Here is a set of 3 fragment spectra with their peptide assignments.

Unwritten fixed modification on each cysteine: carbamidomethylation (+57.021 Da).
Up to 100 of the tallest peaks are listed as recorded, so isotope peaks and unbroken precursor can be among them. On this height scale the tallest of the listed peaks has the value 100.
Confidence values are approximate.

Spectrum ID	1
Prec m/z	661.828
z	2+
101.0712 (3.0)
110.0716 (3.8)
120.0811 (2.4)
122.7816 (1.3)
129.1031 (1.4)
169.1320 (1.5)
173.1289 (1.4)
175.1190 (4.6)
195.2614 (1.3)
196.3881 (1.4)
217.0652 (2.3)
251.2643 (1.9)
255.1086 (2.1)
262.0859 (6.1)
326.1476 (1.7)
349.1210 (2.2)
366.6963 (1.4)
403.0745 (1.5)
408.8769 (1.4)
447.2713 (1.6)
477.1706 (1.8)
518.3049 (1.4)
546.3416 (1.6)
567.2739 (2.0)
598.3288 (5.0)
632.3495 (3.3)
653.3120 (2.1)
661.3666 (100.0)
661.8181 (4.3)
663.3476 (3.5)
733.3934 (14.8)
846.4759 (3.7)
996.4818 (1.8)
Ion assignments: 101.0712 [Imm-Q], 175.1190 [y1+], 262.0859 [b2+], 349.1210 [b3+], 447.2713 [y3+], 477.1706 [b4+], 518.3049 [y4+], 632.3495 [y5+], 653.3120 [precursor-NH3++], 733.3934 [y6+], 846.4759 [y7+]
Potential peptides:
* M[+15.9949]NSQITNAK[+43.0058]TR [90%]
Modifications: oxidation on M1 and carbamylation on K9
Intensity explained: 23%
Source protein: Putrescine--pyruvate aminotransferase (spuC, Q9I6J2)
Protein's organism: Pseudomonas aeruginosa

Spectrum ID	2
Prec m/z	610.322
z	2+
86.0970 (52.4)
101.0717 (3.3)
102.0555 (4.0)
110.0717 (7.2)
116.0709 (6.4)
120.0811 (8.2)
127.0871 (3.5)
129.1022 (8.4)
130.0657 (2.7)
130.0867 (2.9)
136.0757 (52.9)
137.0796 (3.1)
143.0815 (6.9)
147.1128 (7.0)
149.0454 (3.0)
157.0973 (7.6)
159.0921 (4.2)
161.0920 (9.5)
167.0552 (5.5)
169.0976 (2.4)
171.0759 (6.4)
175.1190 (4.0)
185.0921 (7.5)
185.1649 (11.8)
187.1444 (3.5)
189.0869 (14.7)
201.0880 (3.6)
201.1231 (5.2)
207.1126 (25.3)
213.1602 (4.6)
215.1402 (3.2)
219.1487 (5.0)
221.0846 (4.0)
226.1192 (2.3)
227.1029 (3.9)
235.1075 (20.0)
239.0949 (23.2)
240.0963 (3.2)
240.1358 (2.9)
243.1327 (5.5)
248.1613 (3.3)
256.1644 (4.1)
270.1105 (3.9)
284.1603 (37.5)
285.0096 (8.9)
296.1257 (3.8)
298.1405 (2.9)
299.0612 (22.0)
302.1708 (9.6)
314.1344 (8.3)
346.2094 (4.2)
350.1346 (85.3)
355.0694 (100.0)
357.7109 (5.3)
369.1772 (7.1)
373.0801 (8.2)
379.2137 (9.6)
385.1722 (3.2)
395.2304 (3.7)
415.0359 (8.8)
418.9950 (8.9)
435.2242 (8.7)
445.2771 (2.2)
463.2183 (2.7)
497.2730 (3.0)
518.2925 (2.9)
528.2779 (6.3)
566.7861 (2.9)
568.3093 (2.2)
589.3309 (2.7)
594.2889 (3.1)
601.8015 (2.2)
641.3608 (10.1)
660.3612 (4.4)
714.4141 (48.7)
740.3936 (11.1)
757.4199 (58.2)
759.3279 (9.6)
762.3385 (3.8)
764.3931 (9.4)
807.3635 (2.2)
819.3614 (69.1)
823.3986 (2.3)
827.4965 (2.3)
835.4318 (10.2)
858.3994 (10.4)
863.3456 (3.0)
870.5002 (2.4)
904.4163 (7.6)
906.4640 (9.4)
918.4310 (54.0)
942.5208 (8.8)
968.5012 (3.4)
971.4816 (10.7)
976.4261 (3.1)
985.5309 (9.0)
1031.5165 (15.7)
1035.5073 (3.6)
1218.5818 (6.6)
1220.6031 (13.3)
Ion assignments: 86.0970 [Imm-L/I], 102.0555 [Imm-E], 129.1022 [y1-H2O+], 130.0867 [y1-NH3+], 136.0757 [Imm-Y], 137.0796 [Imm-Y M+1], 147.1128 [y1+], 201.1231 [y2-NH3+], 207.1126 [a2+], 235.1075 [b2+], 240.1358 [internal-PAA], 350.1346 [b3+], 369.1772 [internal-PAAE], 379.2137 [y7++], 435.2242 [a4+], 463.2183 [b4+], 518.2925 [y4+], 589.3309 [y5+], 601.8015 [precursor-NH3++], 660.3612 [y6+], 740.3936 [y7-NH3+], 757.4199 [y7+], 870.5002 [y8+], 968.5012 [y9-NH3+], 985.5309 [y9+]
Potential peptides:
* YADLPAAEK[+43.0058]AK [90%]
Modifications: carbamylation on K9
Intensity explained: 34%
Source protein: Adenosylhomocysteinase (ahcY, Q9I685)
Protein's organism: Pseudomonas aeruginosa

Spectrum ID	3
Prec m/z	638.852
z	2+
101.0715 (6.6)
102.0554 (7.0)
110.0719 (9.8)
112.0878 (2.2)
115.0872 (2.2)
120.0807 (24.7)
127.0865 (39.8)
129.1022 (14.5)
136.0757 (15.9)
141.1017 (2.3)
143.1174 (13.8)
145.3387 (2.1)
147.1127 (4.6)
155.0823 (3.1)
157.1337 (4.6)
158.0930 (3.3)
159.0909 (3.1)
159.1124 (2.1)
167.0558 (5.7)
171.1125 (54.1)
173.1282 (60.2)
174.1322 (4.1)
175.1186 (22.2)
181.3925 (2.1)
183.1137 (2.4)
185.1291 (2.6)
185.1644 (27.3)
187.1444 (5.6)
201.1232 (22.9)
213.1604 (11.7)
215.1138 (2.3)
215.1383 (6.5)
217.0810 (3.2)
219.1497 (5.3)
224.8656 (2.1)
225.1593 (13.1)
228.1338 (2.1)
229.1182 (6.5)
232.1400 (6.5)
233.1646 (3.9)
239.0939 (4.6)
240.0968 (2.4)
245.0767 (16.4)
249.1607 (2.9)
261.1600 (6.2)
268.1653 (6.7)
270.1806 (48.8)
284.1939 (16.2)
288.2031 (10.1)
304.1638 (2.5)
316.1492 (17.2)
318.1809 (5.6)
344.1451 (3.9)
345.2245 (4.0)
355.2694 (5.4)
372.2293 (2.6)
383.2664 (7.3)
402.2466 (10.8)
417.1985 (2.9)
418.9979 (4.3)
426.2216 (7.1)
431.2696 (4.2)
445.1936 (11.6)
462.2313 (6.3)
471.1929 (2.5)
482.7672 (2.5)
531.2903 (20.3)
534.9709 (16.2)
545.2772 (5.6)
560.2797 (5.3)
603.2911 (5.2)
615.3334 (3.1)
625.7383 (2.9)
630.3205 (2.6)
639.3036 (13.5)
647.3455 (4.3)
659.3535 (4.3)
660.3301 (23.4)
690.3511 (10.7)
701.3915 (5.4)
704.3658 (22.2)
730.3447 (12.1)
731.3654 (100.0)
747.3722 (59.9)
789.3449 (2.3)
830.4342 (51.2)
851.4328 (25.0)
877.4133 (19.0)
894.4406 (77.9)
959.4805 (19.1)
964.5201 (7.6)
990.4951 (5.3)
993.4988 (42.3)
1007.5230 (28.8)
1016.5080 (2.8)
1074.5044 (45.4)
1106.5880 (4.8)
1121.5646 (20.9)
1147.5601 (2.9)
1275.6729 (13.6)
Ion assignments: 102.0554 [Imm-E], 112.0878 [Imm-R-NH3], 120.0807 [Imm-F], 143.1174 [a2+], 158.0930 [y1-NH3+], 171.1125 [b2+], 175.1186 [y1+], 270.1806 [b3+], 284.1939 [internal-AVL], 304.1638 [y2+], 318.1809 [internal-LFG], 355.2694 [a4+], 383.2664 [b4+], 462.2313 [y4+], 690.3511 [y6+], 730.3447 [y7-NH3+], 747.3722 [y7+], 877.4133 [y8-NH3+], 894.4406 [y8+], 990.4951 [y9-NH3+], 1007.5230 [y9+], 1106.5880 [y10+]
Potential peptides:
* VAVLFGGK[+43.0058]SAER [90%]
Modifications: carbamylation on K8
Intensity explained: 33%
Source protein: D-alanine--D-alanine ligase B (ddlB, Q9LCT6)
Protein's organism: Pseudomonas aeruginosa

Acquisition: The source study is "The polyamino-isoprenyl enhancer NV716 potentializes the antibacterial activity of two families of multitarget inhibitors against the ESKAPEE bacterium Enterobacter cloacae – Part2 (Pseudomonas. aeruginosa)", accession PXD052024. The specimen is from Pseudomonas aeruginosa BWHPSA046. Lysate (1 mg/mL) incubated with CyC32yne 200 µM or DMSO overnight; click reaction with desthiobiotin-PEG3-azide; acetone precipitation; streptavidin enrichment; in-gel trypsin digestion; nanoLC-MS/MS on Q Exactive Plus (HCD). Protein cleavage by trypsin. Run on Q Exactive Plus. Fragment peaks have been charge-reduced to 1+ wherever their charge could be determined.